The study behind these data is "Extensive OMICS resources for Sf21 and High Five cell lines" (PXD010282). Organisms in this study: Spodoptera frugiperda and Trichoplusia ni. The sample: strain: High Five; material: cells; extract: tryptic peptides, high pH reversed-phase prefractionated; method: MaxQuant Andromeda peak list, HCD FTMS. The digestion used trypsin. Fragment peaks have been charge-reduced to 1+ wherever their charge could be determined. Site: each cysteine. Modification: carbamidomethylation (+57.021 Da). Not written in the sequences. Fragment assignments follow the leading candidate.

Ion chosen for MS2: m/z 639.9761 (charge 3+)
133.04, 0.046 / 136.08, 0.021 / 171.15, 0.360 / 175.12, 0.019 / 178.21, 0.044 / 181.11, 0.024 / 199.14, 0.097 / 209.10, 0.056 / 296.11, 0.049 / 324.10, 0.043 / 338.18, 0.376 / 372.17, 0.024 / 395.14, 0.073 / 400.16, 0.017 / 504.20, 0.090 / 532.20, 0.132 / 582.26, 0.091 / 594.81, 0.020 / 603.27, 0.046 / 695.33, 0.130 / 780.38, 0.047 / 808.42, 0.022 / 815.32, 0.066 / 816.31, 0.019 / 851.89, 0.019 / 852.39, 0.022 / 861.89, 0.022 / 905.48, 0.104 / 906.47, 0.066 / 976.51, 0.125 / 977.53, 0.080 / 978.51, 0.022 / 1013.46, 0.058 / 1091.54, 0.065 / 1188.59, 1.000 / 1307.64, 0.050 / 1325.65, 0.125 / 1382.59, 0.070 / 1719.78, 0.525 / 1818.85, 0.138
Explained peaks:
133.04 C(cam) immonium
136.08 Y immonium
171.15 a2
175.12 y1
181.11 int(AH-28)
199.14 b2
209.10 int(AH)
296.11 int(CY-28)
324.10 int(CY)
338.18 y2
372.17 int(YAH)
395.14 int(CYA)
532.20 int(CYAH)
582.26 y4
594.81 y10^2
695.33 y5
780.38 y13^2
808.42 y6
851.89 y14-17^2
852.39 y14-17^2+i
905.48 y7
976.51 y8
1013.46 b9
1091.54 y9
1188.59 y10
1307.64 y11-18
1325.65 y11
1719.78 y14
1818.85 y15
Rank 1: VVCYAHPDAPLIEDYR
Confidence in the match: 99%
Could also be: none close
Mods: only the fixed ones; Calculated monoisotopic mass: 1916.9091 Da; Share of listed intensity explained: 88%; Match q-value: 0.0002; Residues whose order the peaks leave open: Y4-A5, E13-D14